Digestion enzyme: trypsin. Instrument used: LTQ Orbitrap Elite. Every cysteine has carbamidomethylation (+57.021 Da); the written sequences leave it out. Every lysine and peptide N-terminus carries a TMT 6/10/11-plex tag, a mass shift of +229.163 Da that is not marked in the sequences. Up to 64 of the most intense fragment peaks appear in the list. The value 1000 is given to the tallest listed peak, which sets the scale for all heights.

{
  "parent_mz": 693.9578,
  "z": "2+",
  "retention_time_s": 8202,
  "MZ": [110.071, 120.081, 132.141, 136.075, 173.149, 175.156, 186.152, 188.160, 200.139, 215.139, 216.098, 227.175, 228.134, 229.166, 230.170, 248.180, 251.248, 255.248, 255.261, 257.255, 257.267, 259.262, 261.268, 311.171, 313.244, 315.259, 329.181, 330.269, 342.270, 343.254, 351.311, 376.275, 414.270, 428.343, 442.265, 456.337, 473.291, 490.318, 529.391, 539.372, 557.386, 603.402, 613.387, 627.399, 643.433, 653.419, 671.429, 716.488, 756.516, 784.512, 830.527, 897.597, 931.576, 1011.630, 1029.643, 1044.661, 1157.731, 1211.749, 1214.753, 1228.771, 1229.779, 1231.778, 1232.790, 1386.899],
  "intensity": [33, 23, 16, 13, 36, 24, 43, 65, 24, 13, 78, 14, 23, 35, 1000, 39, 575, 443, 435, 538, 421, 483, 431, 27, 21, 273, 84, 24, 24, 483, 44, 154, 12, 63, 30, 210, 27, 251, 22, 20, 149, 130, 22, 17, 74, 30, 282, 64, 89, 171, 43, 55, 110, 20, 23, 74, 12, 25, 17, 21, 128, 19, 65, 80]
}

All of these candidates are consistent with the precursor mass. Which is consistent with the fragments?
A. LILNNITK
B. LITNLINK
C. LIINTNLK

Select B (LITNLINK). The b and y ion matches total 6 for A, 14 for B and 8 for C.

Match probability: 0.99
Ions assigned:
230.170 → intact tag
311.171 → int. ITN-H2O
315.259 → a1
329.181 → int. ITN
343.254 → b1
376.275 → y1
428.343 → a2
442.265 → int. ITNL
456.337 → b2
473.291 → y2-NH3
490.318 → y2
529.391 → a3
539.372 → b3-H2O
557.386 → b3
603.402 → y3
643.433 → a4
653.419 → b4-H2O
671.429 → b4
716.488 → y4
756.516 → a5
784.512 → b5
830.527 → y5
897.597 → b6
931.576 → y6
1011.630 → b7
1044.661 → y7
1386.899 → p